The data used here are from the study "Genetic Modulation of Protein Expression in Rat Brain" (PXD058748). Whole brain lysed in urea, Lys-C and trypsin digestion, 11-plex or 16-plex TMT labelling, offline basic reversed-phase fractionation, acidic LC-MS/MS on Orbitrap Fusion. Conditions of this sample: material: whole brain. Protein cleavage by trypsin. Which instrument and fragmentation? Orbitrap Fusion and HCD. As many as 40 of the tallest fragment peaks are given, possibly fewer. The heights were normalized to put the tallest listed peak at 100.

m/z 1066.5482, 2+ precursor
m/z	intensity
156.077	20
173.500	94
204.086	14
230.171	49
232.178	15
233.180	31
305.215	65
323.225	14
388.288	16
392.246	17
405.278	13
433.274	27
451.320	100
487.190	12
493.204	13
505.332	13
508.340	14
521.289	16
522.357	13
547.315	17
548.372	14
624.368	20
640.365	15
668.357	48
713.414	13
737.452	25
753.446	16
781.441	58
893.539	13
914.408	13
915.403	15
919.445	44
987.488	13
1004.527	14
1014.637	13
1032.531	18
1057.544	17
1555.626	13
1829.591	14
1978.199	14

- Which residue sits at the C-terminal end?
  K, lysine.

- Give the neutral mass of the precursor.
  Multiplying (m/z − 1.00728) by 2 gives a neutral mass of 2131.082 Da.

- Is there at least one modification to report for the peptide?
  Yes - a TMTpro tag on the N-terminus, carbamidomethylation on C9 and a TMTpro tag on K12.

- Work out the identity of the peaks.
  m/z 451.32: y1 +K[TMTpro]
m/z 713.41: y3 +FD
m/z 987.49: y5 +NC[Carbamidomethyl]
m/z 433.27: b1 +[TMTpro]-Q
m/z 547.32: b2 +N
m/z 919.45: b5 +EEN
m/z 1032.53: b6 +I
m/z 405.28: a1
m/z 1004.53: a6
m/z 1057.54: precursor-H2O++
m/z 305.22: cleaved tag

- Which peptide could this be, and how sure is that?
  [TMTpro]-QNEENILNC[Carbamidomethyl]FDK[TMTpro]
Conf.: secure
Other contenders: n/a

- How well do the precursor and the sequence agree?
  m/z calculated: 1066.5505. Resulting error: -2.2 ppm.

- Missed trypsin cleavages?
  It has none.

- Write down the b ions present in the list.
  b1, b2, b5 and b6.

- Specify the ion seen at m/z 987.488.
  m/z 987.488 is identified as y5, representing the last 5 residues (NCFDK), charge 1+.